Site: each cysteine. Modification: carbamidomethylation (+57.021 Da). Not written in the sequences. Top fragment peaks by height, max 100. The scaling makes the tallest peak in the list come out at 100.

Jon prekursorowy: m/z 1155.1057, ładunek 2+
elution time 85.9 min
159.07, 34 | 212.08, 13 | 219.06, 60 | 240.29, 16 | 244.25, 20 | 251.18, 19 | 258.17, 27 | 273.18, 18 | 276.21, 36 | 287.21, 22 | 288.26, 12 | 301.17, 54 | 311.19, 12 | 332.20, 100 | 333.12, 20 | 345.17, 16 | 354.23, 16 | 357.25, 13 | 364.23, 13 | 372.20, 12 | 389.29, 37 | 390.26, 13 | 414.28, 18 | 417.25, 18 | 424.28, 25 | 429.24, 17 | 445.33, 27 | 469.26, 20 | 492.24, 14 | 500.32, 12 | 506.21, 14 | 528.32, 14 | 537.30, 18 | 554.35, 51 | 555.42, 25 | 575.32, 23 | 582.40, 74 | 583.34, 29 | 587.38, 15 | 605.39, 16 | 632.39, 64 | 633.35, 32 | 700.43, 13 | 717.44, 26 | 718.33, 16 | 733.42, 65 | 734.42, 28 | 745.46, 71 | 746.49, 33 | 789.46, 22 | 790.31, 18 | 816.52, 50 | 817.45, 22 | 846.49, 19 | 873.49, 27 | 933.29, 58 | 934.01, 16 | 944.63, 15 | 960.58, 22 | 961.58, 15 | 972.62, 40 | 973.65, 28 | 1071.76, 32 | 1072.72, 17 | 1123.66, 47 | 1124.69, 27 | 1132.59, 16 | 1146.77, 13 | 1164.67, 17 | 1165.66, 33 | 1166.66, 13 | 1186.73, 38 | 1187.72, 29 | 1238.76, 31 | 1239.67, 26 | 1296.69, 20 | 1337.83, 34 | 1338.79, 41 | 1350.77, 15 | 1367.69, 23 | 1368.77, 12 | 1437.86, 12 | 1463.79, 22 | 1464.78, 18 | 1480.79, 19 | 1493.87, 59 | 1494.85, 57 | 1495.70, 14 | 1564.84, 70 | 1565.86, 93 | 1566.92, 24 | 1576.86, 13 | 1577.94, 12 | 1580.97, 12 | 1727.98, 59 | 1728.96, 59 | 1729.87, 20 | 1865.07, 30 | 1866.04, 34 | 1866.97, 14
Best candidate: FALIHYAGVVDYNITGWLEK
Confidence: 0.99
PTMs: none
Chemical formula: C111H161N25O29
Precursor error: +3.3 ppm
Explained intensity: 65%
Protein: Myosin-2 (MYH2, Q9UKX2)
Residues: 580-599
Species: Homo sapiens
Specificity: one end was not made by the enzyme
Identified fragments:
159.07  Imm-W
219.06  b2
258.17  y2-H2O
276.21  y2
332.20  b3
389.29  y3
390.26  y3 M+1
417.25  a4
445.33  b4
554.35  a5
575.32  y4
582.40  b5
583.34  b5 M+1
632.39  y5
633.35  y5 M+1
717.44  a6
733.42  y6
734.42  y6 M+1
745.46  b6
746.49  b6 M+1
816.52  b7
817.45  b7 M+1
846.49  y7
873.49  b8
933.29  y16²⁺
944.63  a9
960.58  y8
961.58  y8 M+1
972.62  b9
973.65  b9 M+1
1071.76  b10
1072.72  b10 M+1
1123.66  y9
1124.69  y9 M+1
1186.73  b11
1187.72  b11 M+1
1238.76  y10
1239.67  y10 M+1
1337.83  y11
1463.79  b13
1464.78  b13 M+1
1493.87  y13
1494.85  y13 M+1
1564.84  y14
1576.86  b14
1577.94  b14 M+1
1727.98  y15
1728.96  y15 M+1
1865.07  y16
1866.04  y16 M+1

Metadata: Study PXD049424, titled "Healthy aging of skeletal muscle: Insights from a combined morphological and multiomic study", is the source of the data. Taxonomy: Homo sapiens. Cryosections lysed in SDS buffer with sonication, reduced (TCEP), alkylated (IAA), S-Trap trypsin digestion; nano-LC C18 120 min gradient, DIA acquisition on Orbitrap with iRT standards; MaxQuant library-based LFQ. Experimental condition: material: skeletal muscle biopsy; clinical group: healthy (no neuromuscular disorder); extract: whole tissue protein lysate, tryptic digest. The protease here was trypsin. Spectra were recorded on Orbitrap Fusion Lumos using HCD fragmentation. Low-resolution MS/MS; allow 0.5 m/z on fragment masses.